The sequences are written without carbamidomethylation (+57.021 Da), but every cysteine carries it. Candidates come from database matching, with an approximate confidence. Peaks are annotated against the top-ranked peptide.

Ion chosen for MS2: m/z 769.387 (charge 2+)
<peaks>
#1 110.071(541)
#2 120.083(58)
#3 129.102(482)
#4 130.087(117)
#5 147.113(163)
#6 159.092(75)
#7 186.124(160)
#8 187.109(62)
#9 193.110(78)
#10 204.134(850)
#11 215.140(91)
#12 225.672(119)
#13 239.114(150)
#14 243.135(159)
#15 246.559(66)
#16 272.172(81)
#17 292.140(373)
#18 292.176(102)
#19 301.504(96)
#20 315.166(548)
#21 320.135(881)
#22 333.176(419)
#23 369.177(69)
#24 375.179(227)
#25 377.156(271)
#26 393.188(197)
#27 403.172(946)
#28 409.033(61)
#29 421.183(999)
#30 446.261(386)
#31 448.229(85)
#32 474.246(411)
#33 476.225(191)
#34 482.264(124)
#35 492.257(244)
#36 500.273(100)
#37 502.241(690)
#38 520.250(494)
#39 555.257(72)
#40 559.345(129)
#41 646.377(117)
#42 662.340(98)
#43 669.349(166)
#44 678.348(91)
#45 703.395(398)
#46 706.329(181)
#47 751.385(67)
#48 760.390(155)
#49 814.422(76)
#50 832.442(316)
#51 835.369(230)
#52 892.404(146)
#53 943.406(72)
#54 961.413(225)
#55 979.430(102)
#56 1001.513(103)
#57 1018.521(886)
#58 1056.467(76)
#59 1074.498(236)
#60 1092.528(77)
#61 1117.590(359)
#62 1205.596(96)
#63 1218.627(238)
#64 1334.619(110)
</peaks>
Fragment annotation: y1 = 147.113, y2 = 204.134, y3 = 333.176, y4 = 446.261, y5 = 559.345, y6 = 646.377, y7 = 703.395, y8 = 832.442, y9 = 1018.521, y10 = 1117.590, y11 = 1218.627, y12++ = 678.348, b3 = 320.135, b4 = 421.183, b5 = 520.250, b6 = 706.329, b7 = 835.369, b8 = 892.404, b9 = 979.430, b10 = 1092.528, b11 = 1205.596, b12 = 1334.619, y1-H2O = 129.102, y1-NH3 = 130.087, y2-H2O = 186.124, y2-NH3 = 187.109, y3-H2O = 315.166, y8-H2O = 814.422, y12-H2O++ = 669.349, b4-H2O = 403.172, b5-H2O = 502.241, b9-H2O = 961.413, b10-H2O = 1074.498, a3 = 292.140, a4 = 393.188, a5 = 492.257, prec-H2O++ = 760.390, internal-LE-CO = 215.140, internal-HT = 239.114, internal-LE = 243.135, imm(H) = 110.071, imm(W) = 159.092
First choice: [Gln->pyro-Glu]-QAHTVWEGSLLEGK, probability 0.99
Chemical formula: C69H104N18O22
Calculated monoisotopic mass: 1536.7573 Da
Cleavages seen: 12 of 13
Residues whose order the peaks leave open: Q1-A2

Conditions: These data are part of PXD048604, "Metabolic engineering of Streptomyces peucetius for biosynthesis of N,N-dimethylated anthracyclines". The sample derives from Streptomyces peucetius subsp. caesius. Digestion: trypsin. Setup: Q Exactive HF, HCD.